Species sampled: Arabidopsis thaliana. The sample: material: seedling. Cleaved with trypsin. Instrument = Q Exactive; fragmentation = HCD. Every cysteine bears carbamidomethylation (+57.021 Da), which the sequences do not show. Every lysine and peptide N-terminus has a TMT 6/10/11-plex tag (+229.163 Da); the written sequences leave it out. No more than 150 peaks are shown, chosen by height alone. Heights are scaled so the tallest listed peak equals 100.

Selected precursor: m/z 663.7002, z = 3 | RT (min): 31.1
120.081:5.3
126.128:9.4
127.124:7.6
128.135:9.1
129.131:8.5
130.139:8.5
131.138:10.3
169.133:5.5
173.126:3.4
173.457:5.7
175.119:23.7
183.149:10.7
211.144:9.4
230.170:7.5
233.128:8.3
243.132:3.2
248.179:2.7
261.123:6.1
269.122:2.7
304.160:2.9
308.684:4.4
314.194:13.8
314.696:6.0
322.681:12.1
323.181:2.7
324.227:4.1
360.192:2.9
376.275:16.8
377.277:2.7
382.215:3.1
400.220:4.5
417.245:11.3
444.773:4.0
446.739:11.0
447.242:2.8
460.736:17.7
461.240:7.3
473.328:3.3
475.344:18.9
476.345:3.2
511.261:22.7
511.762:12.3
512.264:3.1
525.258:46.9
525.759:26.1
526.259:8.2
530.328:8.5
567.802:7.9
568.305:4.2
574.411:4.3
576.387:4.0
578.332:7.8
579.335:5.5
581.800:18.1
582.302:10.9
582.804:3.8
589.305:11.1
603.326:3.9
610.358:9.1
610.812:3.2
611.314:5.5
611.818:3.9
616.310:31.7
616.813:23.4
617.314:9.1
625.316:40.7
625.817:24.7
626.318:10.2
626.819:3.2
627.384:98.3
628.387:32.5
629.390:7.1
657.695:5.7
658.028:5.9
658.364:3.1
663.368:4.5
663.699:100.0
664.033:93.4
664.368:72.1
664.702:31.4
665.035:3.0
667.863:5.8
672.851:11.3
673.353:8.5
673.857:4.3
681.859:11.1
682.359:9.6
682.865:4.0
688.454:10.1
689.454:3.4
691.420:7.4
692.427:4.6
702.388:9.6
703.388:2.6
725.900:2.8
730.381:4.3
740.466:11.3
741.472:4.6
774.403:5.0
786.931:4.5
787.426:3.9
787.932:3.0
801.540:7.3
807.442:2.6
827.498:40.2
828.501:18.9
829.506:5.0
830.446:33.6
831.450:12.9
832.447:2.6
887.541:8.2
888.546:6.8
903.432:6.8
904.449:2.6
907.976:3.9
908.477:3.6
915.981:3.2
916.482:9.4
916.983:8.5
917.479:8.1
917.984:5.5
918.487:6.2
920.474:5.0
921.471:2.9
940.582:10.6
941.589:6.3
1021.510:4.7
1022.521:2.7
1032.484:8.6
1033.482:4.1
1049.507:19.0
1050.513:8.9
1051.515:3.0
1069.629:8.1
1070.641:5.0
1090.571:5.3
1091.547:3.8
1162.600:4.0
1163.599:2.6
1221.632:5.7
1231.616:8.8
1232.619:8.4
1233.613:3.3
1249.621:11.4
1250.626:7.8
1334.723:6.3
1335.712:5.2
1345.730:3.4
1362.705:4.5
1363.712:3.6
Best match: REEFEEISIPILER
Conf.: near certain
PTMs: only the fixed ones | Theoretical neutral mass: 1988.0781 Da | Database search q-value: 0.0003 | Observed mass: 1988.079 Da | Residues the ladder does not order: R1-E3, F4-E5
Ion assignments: parent³⁺ 663.699 | y5 627.384 | parent³⁺ isotope 664.033 | parent³⁺ 2nd isotope 664.368 | b6²⁺ 525.258 | b8²⁺ 625.316 | y7 827.498 | y5 isotope 628.387 | b8-H2O²⁺ 616.310 | parent³⁺ 3rd isotope 664.702 | b6²⁺ isotope 525.759 | b8²⁺ isotope 625.817 | y1 175.119 | b8-H2O²⁺ isotope 616.813 | b6 1049.507 | y7 isotope 828.501 | b7²⁺ 581.800 | b5²⁺ 460.736 | y5²⁺ 314.194 | b3²⁺ 322.681 | b8 1249.621 | y6 740.466 | b9-H2O²⁺ 672.851 | y3 417.245 | b9²⁺ 681.859 | b7²⁺ isotope 582.302 | internal IP-CO 183.149 | y8 940.582 | reporter ion 131.138 | b8²⁺ 2nd isotope 626.318 | b9²⁺ isotope 682.359 | reporter ion 126.128 | internal IP 211.144 | y5-NH3 610.358 | reporter ion 128.135 | b8-H2O²⁺ 2nd isotope 617.314 | b6 isotope 1050.513 | b8-H2O 1231.616 | b6-NH3 1032.484 | b9-H2O²⁺ isotope 673.353 | y4 530.328 | reporter ion 129.131 | reporter ion 130.139 | b8-H2O isotope 1232.619 | b6²⁺ 2nd isotope 526.259 | y9 1069.629 | b8 isotope 1250.626 | reporter ion 127.124 | intact tag 230.170 | b5²⁺ isotope 461.240 | y5 2nd isotope 629.390 | b5-NH3 903.432 | y8 isotope 941.589 | y5²⁺ isotope 314.696 | parent-H2O³⁺ isotope 658.028 | parent-H2O³⁺ 657.695 | a8 1221.632 | Imm-F 120.081 | y9 isotope 1070.641 | b4-NH3 774.403 | y7 2nd isotope 829.506 | b5 920.474 | a6 1021.510 | y6 isotope 741.472 | b9 1362.705 | y3-NH3 400.220 | b11²⁺ 786.931 | b10²⁺ 730.381 | b9-H2O²⁺ 2nd isotope 673.857 | b6-NH3 isotope 1033.482 | internal IPI 324.227 | b9²⁺ 2nd isotope 682.865 | b7 1162.600 | b11²⁺ isotope 787.426 | b7²⁺ 2nd isotope 582.804 | b9 isotope 1363.712 | y11 1345.730 | b8-H2O 2nd isotope 1233.613 | b8²⁺ 3rd isotope 626.819 | internal EI 243.132 | parent-H2O³⁺ 2nd isotope 658.364 | b6 2nd isotope 1051.515 | b11²⁺ 2nd isotope 787.932 | y2 304.160 | b5 isotope 921.471 | a6 isotope 1022.521 | b3²⁺ isotope 323.181 | b7 isotope 1163.599